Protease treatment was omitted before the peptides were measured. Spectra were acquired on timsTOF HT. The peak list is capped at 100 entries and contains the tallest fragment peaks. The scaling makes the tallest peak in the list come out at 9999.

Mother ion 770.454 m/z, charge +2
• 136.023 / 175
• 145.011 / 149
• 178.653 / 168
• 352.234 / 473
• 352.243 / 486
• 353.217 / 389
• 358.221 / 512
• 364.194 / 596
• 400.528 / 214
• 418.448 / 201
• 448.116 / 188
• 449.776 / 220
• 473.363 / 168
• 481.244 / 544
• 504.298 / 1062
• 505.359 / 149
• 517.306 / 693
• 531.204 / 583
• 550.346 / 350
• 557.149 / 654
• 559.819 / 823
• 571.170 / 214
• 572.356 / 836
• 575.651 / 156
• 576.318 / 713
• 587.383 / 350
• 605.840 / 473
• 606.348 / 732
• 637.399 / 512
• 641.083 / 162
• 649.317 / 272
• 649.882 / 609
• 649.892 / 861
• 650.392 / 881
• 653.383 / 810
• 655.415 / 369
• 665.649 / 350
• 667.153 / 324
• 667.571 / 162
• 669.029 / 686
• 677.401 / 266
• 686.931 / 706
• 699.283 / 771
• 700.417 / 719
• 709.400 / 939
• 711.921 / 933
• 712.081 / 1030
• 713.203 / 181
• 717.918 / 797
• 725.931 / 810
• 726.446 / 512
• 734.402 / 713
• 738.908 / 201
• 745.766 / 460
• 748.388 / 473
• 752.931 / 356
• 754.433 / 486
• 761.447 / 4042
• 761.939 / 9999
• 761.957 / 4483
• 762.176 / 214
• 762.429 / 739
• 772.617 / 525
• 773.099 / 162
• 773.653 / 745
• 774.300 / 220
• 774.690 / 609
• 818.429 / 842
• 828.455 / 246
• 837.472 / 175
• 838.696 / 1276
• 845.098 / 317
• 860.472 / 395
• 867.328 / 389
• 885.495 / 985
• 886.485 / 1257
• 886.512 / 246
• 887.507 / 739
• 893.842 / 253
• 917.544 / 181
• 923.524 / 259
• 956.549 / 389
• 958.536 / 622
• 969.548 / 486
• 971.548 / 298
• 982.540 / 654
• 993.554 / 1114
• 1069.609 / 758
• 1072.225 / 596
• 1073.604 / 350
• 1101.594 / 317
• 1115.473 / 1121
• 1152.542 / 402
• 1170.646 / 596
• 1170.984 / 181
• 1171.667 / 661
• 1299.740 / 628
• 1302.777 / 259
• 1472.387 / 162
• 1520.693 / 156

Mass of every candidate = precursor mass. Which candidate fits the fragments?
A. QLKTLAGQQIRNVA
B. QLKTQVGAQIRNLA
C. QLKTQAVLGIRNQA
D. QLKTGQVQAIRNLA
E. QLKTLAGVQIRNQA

QLKTLAGQQIRNVA, option A.

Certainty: almost certain
What each peak is: b3-H2O at 352.234; b3-NH3 at 353.217; y5 at 572.356; b6-H2O at 637.399; y12^2 at 649.882; b6 at 655.415; y6 at 700.417; b13^2 at 725.931; parent-H2O^2 at 761.447; parent-NH3^2 at 761.939; y7 at 828.455; y8 at 885.495; y10 at 1069.609; y11 at 1170.646